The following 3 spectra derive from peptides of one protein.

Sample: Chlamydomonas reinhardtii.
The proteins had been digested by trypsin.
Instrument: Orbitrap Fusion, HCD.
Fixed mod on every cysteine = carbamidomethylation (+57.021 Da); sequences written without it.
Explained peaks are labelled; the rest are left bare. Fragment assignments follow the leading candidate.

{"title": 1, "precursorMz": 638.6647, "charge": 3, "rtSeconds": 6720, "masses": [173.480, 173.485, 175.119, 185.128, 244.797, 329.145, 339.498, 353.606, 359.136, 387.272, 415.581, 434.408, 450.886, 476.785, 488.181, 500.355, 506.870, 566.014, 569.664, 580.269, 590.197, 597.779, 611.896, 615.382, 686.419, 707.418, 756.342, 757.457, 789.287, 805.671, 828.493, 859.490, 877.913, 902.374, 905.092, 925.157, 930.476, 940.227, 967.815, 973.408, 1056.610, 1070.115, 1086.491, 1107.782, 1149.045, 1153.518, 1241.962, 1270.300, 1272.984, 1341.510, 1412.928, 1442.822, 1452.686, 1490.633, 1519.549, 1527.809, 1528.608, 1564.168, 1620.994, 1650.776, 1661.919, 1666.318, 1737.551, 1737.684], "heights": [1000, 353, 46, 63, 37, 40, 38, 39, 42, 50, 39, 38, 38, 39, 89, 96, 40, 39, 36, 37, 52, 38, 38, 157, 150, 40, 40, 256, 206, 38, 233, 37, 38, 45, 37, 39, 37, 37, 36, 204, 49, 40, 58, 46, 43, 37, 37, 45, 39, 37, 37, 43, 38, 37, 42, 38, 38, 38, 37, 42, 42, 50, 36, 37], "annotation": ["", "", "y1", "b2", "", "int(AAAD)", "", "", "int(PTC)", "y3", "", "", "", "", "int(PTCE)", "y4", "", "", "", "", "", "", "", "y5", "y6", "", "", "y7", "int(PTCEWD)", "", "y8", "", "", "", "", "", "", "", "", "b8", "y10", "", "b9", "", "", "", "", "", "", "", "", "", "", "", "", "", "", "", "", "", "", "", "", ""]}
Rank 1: LAPTCEWDIAAADIIVR
Match probability: 99%

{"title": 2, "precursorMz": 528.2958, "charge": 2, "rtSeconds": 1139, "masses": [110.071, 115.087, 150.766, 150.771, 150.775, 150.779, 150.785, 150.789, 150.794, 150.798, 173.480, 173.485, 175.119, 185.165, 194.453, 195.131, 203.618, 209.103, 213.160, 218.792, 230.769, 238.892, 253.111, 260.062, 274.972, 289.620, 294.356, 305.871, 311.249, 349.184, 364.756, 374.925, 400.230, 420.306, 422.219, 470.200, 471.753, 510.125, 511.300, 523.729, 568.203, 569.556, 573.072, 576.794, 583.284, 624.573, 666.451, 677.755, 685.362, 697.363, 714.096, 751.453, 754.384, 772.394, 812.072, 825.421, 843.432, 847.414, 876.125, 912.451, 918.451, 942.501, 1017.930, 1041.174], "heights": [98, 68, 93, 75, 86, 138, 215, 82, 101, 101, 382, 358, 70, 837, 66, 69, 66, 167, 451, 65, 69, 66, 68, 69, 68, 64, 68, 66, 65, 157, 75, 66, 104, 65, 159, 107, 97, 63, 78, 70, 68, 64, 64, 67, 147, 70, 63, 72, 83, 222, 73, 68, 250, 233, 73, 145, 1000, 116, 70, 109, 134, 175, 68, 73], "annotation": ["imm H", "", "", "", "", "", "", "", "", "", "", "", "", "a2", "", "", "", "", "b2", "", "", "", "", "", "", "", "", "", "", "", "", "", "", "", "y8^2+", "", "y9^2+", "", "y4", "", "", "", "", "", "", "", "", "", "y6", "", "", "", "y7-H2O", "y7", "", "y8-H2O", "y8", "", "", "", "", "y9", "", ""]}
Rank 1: IVASSSHLNK
Match probability: 99%

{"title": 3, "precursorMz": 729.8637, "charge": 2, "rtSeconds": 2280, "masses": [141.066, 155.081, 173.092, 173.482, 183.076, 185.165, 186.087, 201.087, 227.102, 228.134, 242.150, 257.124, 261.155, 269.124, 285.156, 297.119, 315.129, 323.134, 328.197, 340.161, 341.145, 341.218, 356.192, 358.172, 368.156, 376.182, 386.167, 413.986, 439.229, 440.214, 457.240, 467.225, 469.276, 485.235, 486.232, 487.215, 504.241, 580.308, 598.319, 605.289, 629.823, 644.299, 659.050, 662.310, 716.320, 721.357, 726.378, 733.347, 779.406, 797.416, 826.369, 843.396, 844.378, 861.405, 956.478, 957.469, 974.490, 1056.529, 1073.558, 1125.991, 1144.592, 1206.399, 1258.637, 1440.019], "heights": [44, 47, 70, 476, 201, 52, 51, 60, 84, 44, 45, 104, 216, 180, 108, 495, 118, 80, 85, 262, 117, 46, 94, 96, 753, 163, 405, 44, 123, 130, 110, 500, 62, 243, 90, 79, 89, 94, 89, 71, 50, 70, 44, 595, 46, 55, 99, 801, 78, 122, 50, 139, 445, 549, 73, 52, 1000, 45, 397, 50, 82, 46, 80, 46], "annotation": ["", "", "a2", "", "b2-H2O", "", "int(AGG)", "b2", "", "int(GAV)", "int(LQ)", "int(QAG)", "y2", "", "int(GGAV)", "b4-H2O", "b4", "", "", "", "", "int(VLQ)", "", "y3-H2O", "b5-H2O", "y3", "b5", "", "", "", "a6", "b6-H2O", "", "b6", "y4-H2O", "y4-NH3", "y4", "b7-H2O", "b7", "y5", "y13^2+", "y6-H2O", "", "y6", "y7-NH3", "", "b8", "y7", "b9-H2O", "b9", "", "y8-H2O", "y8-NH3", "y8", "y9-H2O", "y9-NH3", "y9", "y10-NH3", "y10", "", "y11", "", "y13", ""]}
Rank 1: EAGGAVLQAGTQDNK
Match probability: 99%

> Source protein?
3'(2'),5'-bisphosphate nucleotidase 1 (CHLRE_08g376100v5, A0A2K3DHQ7).

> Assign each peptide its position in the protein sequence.
IVASSSHLNK (185-194), LAPTCEWDIAAADIIVR (231-247), EAGGAVLQAGTQDNK (248-262).

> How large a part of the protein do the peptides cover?
Coverage = 42/306 residues = 14%.